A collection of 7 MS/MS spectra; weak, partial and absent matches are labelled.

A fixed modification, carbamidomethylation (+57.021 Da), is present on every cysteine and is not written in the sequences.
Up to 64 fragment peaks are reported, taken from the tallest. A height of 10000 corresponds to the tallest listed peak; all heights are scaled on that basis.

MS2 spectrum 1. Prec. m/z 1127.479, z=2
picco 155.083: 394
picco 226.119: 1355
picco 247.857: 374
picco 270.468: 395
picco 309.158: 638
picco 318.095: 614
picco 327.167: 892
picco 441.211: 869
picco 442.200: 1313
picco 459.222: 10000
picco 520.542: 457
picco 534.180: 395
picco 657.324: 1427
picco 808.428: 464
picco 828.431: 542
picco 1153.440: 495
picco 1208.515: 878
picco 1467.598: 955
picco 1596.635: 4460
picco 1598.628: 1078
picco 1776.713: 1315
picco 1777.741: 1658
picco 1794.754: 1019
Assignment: SDDAPAQSEDHTNVEPTPGATN as its M+1 isotope, 60%
Ion assignments: 459.22 -> y5; 657.32 -> y7; 318.10 -> b3; 1153.44 -> b11; 1467.60 -> b14; 1596.64 -> b15; 1794.75 -> b17; 441.21 -> y5-18; 442.20 -> y5-17; 1776.71 -> b17-18; 1777.74 -> b17-17; 155.08 -> int PG; 226.12 -> int PGA; 327.17 -> int TPGA

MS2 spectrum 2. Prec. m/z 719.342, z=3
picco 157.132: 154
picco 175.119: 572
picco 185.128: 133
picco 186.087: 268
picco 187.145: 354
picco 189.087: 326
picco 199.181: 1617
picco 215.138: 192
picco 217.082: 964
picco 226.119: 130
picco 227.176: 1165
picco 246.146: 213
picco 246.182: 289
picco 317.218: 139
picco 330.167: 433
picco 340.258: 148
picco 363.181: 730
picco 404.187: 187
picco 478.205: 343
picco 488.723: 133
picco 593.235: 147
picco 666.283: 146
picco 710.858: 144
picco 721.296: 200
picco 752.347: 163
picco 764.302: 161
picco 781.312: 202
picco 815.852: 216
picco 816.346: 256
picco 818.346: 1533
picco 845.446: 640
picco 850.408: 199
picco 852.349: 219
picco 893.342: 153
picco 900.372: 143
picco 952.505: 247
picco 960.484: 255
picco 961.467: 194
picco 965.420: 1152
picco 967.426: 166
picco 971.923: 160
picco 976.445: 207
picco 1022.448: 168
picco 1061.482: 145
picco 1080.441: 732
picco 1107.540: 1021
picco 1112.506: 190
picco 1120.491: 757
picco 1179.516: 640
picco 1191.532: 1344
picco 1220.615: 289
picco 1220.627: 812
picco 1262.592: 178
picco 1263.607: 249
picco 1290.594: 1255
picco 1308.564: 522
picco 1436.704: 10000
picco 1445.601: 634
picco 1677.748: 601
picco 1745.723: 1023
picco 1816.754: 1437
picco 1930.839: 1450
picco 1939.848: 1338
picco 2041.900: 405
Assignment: LLLAN(deam)GQHEVDFPQDDGMR, 95%
Ion assignments: 175.12 -> y1; 363.18 -> y3; 478.21 -> y4; 593.24 -> y5; 721.30 -> y6; 818.35 -> y7; 965.42 -> y8; 1080.44 -> y9; 1179.52 -> y10; 1308.56 -> y11; 1445.60 -> y12; 815.85 -> y14^2+; 1745.72 -> y15; 1816.75 -> y16; 227.18 -> b2; 340.26 -> b3; 900.37 -> y16-17^2+; 960.48 -> b9-17; 199.18 -> a2

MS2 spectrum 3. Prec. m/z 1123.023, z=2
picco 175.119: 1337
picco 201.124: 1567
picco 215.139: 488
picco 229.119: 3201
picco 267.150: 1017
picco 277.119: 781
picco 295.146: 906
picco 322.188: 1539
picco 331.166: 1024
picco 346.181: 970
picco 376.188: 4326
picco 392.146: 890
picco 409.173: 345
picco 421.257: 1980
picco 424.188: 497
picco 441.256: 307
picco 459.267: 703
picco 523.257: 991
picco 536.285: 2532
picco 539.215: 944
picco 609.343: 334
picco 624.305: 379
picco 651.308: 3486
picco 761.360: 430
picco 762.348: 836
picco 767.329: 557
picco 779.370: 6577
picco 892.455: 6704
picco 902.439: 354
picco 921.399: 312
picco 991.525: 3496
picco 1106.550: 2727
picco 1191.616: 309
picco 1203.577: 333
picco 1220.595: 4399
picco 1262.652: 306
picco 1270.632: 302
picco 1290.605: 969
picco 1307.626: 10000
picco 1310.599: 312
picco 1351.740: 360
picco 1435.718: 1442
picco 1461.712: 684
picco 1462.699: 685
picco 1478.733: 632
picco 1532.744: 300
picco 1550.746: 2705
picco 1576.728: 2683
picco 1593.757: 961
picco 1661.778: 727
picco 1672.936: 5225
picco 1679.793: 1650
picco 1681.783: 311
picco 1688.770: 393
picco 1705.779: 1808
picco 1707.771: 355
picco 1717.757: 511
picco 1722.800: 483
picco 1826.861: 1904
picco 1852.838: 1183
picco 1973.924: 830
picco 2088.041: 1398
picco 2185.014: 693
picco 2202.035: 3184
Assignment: DLFFEDK(carb)SNDVIQDDVFR, 90%
Ion assignments: 175.12 -> y1; 322.19 -> y2; 421.26 -> y3; 536.29 -> y4; 651.31 -> y5; 779.37 -> y6; 892.46 -> y7; 991.53 -> y8; 1106.55 -> y9; 1220.60 -> y10; 1307.63 -> y11; 1478.73 -> y12; 1593.76 -> y13; 1722.80 -> y14; 229.12 -> b2; 376.19 -> b3; 523.26 -> b4; 767.33 -> b6; 761.36 -> y6-18; 762.35 -> y6-17; 1203.58 -> y10-17; 1290.61 -> y11-17; 1461.71 -> y12-17; 1705.78 -> y14-17; 1852.84 -> y15-17; 921.40 -> b7-17; 1576.73 -> b13-18; 201.12 -> a2; 267.15 -> int FF-28; 277.12 -> int FE; 295.15 -> int FF; 392.15 -> int FED; 424.19 -> int FFE; 539.22 -> int FFED

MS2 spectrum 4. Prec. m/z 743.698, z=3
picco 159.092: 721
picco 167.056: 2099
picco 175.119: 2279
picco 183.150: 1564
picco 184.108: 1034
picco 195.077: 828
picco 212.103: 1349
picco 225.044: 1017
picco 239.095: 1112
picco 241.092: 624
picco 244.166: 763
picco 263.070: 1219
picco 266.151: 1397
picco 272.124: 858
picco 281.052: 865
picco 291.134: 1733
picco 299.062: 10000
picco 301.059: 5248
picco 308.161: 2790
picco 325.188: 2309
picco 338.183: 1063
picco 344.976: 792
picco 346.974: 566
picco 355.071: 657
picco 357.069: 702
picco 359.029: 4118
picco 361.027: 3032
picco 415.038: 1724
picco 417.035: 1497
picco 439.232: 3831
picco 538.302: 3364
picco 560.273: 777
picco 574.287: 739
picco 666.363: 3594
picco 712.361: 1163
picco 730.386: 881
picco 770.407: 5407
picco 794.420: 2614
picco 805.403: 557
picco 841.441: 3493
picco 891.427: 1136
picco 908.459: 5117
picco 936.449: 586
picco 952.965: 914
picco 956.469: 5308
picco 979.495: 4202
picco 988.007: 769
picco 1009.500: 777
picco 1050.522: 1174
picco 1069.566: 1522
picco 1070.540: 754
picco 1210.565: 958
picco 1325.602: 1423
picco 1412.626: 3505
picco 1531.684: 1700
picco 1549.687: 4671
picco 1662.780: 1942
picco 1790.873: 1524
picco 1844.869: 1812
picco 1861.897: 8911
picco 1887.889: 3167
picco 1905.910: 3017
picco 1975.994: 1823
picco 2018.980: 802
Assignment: none found

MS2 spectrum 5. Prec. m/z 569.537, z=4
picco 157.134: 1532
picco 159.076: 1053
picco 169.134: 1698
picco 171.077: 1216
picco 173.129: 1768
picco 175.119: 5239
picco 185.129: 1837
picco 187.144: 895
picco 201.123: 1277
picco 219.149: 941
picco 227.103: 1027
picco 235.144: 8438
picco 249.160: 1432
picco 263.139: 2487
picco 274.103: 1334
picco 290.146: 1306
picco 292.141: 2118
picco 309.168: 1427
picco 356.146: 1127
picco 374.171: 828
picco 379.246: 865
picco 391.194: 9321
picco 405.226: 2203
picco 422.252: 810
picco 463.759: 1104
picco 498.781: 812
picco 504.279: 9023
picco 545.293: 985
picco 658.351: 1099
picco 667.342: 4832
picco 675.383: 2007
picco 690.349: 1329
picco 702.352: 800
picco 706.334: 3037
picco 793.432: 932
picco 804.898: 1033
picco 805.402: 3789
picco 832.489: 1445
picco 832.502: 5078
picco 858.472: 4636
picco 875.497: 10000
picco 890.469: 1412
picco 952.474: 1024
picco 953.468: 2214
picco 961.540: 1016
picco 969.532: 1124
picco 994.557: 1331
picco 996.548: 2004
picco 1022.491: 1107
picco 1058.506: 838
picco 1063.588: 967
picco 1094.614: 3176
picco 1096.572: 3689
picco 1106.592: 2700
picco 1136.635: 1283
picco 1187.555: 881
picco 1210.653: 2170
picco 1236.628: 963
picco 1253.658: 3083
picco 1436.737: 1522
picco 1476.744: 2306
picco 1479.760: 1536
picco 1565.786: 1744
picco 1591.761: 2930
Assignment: (carb)-KHLPEAIHHFPEEYITDR, 50% or K(carb)HLPEAIHHFPEEYITDR, 35%
The peaks do not settle the modification site.
Ion assignments, taking the likeliest candidate: 175.12 -> y1; 290.15 -> y2; 391.19 -> y3; 504.28 -> y4; 667.34 -> y5; 1022.49 -> y8; 309.17 -> b2; 422.25 -> b3; 969.53 -> b8; 1106.59 -> b9; 1253.66 -> b10; 1479.76 -> b12; 804.90 -> b13^2+; 374.17 -> y3-17; 805.40 -> y13-18^2+; 292.14 -> b2-17; 405.23 -> b3-17; 702.35 -> b6-17; 545.29 -> b9-17^2+; 1236.63 -> b10-17; 1591.76 -> b13-17; 356.15 -> int PEE

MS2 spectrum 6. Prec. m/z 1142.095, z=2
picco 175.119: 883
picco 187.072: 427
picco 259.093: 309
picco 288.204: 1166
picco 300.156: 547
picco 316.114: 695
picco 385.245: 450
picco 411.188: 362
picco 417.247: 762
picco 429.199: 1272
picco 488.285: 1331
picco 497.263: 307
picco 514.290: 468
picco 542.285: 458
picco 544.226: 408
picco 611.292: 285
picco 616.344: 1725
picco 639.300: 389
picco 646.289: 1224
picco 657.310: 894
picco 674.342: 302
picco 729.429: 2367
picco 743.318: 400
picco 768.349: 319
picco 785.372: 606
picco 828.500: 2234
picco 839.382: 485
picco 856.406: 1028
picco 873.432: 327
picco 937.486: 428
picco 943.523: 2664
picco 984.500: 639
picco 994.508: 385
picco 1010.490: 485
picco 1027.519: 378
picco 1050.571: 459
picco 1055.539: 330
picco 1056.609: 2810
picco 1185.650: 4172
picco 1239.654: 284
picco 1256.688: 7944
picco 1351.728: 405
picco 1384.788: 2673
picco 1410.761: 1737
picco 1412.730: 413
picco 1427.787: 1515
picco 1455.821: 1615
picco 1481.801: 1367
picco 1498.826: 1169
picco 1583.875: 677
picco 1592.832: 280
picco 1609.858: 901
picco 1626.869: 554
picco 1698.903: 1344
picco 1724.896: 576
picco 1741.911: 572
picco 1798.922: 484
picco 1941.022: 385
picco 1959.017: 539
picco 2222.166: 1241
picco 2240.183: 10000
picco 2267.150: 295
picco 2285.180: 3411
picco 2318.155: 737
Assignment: LGEELDQAK(carb)AELDVLQAEIR, 90%
Ion assignments: 175.12 -> y1; 288.20 -> y2; 417.25 -> y3; 488.29 -> y4; 616.34 -> y5; 729.43 -> y6; 828.50 -> y7; 943.52 -> y8; 1056.61 -> y9; 1185.65 -> y10; 1256.69 -> y11; 1427.79 -> y12; 1498.83 -> y13; 1741.91 -> y15; 300.16 -> b3; 429.20 -> b4; 542.29 -> b5; 657.31 -> b6; 785.37 -> b7; 856.41 -> b8; 1239.65 -> y11-17; 1410.76 -> y12-17; 1481.80 -> y13-17; 1609.86 -> y14-17; 1724.90 -> y15-17; 411.19 -> b4-18; 639.30 -> b6-18; 768.35 -> b7-17; 839.38 -> b8-17; 1010.49 -> b9-17; 514.29 -> a5; 187.07 -> int GE; 259.09 -> int EE; 316.11 -> int GEE

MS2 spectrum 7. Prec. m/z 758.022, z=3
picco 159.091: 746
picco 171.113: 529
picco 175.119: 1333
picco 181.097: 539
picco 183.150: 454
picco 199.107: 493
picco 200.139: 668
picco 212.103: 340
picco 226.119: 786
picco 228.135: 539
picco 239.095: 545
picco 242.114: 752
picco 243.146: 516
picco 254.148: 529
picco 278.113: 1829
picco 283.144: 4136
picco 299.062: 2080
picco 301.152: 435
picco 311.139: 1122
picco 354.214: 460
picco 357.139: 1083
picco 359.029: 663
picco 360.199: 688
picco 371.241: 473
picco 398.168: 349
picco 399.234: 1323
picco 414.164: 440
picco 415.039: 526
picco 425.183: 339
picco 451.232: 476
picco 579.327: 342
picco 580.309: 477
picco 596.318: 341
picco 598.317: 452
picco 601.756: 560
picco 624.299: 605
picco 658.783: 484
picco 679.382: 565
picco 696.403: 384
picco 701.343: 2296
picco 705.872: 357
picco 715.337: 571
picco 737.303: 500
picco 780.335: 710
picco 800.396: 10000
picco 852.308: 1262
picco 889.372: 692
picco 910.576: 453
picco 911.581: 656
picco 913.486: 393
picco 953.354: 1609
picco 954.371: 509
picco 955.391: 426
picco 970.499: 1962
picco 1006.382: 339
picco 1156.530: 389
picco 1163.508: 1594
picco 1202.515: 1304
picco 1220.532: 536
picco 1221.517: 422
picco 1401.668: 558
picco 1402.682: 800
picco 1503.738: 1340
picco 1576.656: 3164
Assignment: K(carb)AGVPTVPGSDGPLTDDM(ox)DANR, 35%
Ion assignments: 175.12 -> y1; 360.20 -> y3; 852.31 -> y7; 953.35 -> y8; 1163.51 -> y10; 1220.53 -> y11; 1576.66 -> y15; 243.15 -> b2; 399.23 -> b4; 696.40 -> b7; 1156.53 -> y11-64; 1202.52 -> y11-18; 601.76 -> y11-18^2+; 226.12 -> b2-17; 283.14 -> b3-17; 579.33 -> b6-18; 580.31 -> b6-17; 679.38 -> b7-17; 371.24 -> a4; 228.14 -> int AGV; 242.11 -> int PGS; 254.15 -> int GVP; 357.14 -> int PGSD; 414.16 -> int PGSDG

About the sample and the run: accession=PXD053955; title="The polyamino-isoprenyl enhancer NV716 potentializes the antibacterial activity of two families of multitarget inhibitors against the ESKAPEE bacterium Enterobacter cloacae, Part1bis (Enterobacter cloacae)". The sample was obtained from Enterobacter cloacae. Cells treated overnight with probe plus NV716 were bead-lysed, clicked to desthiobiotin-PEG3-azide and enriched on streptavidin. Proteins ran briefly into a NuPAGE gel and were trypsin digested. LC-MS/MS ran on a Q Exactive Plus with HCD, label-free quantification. The peptides result from digestion with trypsin. What were the spectra measured on? Q Exactive Plus. Fragment m/z values are singly charged equivalents where a charge could be assigned, and as recorded otherwise.